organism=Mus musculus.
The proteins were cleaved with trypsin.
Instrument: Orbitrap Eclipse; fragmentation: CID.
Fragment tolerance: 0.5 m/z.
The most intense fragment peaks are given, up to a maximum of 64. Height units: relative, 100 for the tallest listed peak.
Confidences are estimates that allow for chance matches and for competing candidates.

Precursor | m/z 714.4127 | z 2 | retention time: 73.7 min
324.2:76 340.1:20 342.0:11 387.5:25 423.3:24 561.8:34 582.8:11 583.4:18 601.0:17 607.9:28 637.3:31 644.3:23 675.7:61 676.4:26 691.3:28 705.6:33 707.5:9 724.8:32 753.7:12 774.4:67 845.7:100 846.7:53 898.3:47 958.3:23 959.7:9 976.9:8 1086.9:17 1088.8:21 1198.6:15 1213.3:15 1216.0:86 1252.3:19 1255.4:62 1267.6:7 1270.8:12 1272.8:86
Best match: (+304.21)-VTAVVALQEGH [99%]
Modifications: a TMTpro tag on the N-terminus; Chemical formula: C57[13C]7H107N15[15N]2O19; Theoretical neutral mass: 1426.8105 Da; Mass error: +0.3 ppm; Share of listed intensity explained: 47%; Bonds covered: 6 of 10; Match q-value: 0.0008; Protein: Malonate--CoA ligase ACSF3, mitochondrial (Acsf3, Q3URE1); Residues: 514-524; Organism: Mus musculus; Termini: one end was not made by the enzyme
What each peak is: [(845.7, "b6"), (1272.8, "b10"), (1216.0, "b9"), (774.4, "b5"), (675.7, "b4"), (846.7, "b6 M+1"), (705.6, "parent-H2O++"), (583.4, "y5"), (1086.9, "b8"), (753.7, "y7"), (342.0, "y3")]